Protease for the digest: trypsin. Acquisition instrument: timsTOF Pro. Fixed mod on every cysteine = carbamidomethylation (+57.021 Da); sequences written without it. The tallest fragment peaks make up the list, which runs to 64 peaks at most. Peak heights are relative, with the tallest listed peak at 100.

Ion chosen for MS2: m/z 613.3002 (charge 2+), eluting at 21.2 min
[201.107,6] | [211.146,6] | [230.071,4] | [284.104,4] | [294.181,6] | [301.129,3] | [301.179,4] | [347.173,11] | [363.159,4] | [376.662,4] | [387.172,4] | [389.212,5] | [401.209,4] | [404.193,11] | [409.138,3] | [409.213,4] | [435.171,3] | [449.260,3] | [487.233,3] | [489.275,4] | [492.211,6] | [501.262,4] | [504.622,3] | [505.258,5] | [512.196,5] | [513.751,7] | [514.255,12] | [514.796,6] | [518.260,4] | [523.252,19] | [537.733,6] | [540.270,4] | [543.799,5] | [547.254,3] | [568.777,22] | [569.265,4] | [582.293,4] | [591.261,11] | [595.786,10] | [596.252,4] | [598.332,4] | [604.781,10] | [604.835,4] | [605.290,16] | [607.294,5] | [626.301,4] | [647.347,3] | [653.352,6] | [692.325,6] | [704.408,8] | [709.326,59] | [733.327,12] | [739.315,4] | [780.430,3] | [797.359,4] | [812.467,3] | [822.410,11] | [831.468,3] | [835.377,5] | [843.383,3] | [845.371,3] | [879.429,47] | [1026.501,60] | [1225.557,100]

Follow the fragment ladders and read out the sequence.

From precursor m/z 613.3002 and charge 2+, the neutral mass comes to 1224.586 Da.

y series (read from the C-terminus; start 19.018, water plus a proton):
y2 294.181: +275.163 = a gap consistent with F + K
y3 409.213: +115.032 = D
y4 523.252: +114.039 = N
y5 709.326: +186.074 = W
y6 822.410: +113.084 = L/I
y7 879.429: +57.019 = G
y8 1026.501: +147.072 = F
Going from the last y ion to the whole peptide (MH+): 199.09 = a gap consistent with A + Q

b-ion ladder, read starting at the N-terminus, from a single proton (1.007):
b(n) 347.173: +346.166 = an unassigned stretch
b(n) 404.193: +57.020 = G

Reading, N- to C-terminus: (199.09 Da)FGLWND(275.163 Da) (unresolved stretches are given as masses). Leu and Ile weigh the same, so both are written L.

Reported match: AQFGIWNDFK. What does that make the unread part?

The gap of 199.09 is AQ, calculated 199.096.
The gap of 275.163 is FK, calculated 275.163.
Calculated mass 1224.593 Da; observed 1224.586 Da.

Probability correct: 99%
Fragment matches: 294.18 [y2], 301.13 [internal WN], 347.17 [b3], 387.17 [b4-NH3], 404.19 [b4], 409.21 [y3], 513.75 [y8++], 523.25 [y4], 568.78 [y9-H2O++], 569.27 [y9-NH3++], 604.78 [precursor-NH3++], 709.33 [y5], 822.41 [y6], 879.43 [y7], 1026.50 [y8]